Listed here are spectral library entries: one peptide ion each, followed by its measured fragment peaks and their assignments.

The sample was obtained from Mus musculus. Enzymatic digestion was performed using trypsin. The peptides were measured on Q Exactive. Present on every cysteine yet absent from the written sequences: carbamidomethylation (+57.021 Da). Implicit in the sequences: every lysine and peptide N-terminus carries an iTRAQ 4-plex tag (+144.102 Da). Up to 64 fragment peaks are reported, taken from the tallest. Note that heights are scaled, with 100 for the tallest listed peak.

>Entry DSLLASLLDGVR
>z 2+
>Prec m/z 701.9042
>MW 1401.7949
110.071 | 2; 120.081 | 7; 129.102 | 2 "int(GV-CO)"; 136.076 | 4; 145.108 | 3 "whole tag"; 155.082 | 2
157.097 | 2 "int(GV)"; 158.092 | 6 "y_1-NH3+"; 173.128 | 2 "int(SL-CO)"; 175.119 | 26 "y_1+"; 183.149 | 6; 188.150 | 12
201.123 | 2 "int(SL)"; 254.150 | 5 "int(LAS-H2O)"; 260.136 | 25 "b_1+"; 272.160 | 3 "int(LAS)"; 291.215 | 5; 296.171 | 4
314.182 | 5 "y_3-NH3+"; 314.207 | 2 "int(SLL)"; 319.174 | 7 "a_2+"; 329.158 | 4 "b_2-H2O+"; 331.209 | 100 "y_3+"; 347.168 | 30 "b_2+"
348.235 | 2; 385.244 | 2 "int(SLLA)"; 402.246 | 3; 404.299 | 3; 414.247 | 8; 419.274 | 2
429.207 | 5 "y_4-NH3+"; 429.236 | 2 "int(SLLD)"; 430.242 | 7; 432.258 | 35 "a_3+"; 442.242 | 13 "b_3-H2O+"; 446.236 | 5 "y_4+"
460.252 | 55 "b_3+"; 503.277 | 3; 542.293 | 2 "y_5-NH3+"; 545.342 | 8 "a_4+"; 559.320 | 6 "y_5+"; 573.337 | 25 "b_4+"
632.320 | 5; 644.374 | 13 "b_5+"; 672.404 | 7 "y_6+"; 676.364 | 3; 692.899 | 3 "parent-H2O++"; 713.395 | 11 "b_6-H2O+"
731.406 | 8 "b_6+"; 759.436 | 23 "y_7+"; 761.363 | 14; 789.449 | 3; 812.462 | 2 "y_8-H2O+"; 826.480 | 6 "b_7-H2O+"
830.473 | 53 "y_8+"; 844.491 | 2 "b_7+"; 874.445 | 5; 943.557 | 37 "y_9+"; 1056.641 | 10 "y_10+"; 1072.601 | 3 "b_9+"
1125.661 | 2 "y_11-H2O+"; 1143.673 | 25 "y_11+"; 1240.686 | 3; 1258.699 | 32
Confidence: confident